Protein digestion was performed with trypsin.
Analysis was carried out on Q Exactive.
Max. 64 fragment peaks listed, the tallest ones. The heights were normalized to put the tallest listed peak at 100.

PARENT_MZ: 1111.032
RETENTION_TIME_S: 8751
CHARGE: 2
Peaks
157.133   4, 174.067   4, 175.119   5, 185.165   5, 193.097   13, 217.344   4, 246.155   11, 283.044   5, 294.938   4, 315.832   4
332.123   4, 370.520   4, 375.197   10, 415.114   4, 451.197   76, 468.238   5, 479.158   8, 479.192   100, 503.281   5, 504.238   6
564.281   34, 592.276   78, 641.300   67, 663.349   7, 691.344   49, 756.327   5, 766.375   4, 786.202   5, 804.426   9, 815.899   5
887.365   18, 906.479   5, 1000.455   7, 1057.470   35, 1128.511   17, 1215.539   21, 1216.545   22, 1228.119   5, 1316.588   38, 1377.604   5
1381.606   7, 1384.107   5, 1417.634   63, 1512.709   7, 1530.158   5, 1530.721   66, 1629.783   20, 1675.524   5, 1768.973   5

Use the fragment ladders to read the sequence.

Precursor record: m/z 1111.032 | charge 2+ | neutral mass 2220.049 Da.

y ions in order from the C-terminus, measured from water plus a proton (19.018):
y1 175.119: +156.101 = R
y2 246.155: +71.036 = A
y3 375.197: +129.042 = E
y4 504.238: +129.041 = E
y5 641.300: +137.062 = H
y6 756.327: +115.027 = D
y7 887.365: +131.038 = M
y8 1000.455: +113.090 = L/I
y9 1057.470: +57.015 = G
y10 1128.511: +71.041 = A
y11 1215.539: +87.028 = S
y12 1316.588: +101.049 = T
y13 1417.634: +101.046 = T
y14 1530.721: +113.087 = L/I
y15 1629.783: +99.062 = V
Last y -> MH+ (whole peptide): 591.27 = an unresolved gap

Reading from the N-terminal end, the b series starts at a proton (1.007):
b? 479.192: +478.185 = an unresolved gap
b? 592.276: +113.084 = L/I
b? 691.344: +99.068 = V
b? 804.426: +113.082 = L/I

So far the sequence reads {478.185}LVLTTSAGLMDHEEAR, with masses in place of the unread parts. Leu and Ile weigh the same, so both are written L.

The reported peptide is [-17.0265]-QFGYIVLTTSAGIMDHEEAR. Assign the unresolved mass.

[-17.0265]-QFGY weighs 478.185, for the gap of 478.185.
The peptide's calculated mass is 2220.052 Da.

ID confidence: 99%
Peak identities: 175.12 -> y1, 246.16 -> y2, 375.20 -> y3, 451.20 -> a4, 479.19 -> b4, 504.24 -> y4, 564.28 -> a5, 592.28 -> b5, 641.30 -> y5, 663.35 -> a6, 691.34 -> b6, 756.33 -> y6, 804.43 -> b7, 887.37 -> y7, 1000.46 -> y8, 1057.47 -> y9, 1128.51 -> y10, 1215.54 -> y11, 1216.55 -> y11+i, 1316.59 -> y12, 1417.63 -> y13, 1512.71 -> y14-H2O, 1530.72 -> y14, 1629.78 -> y15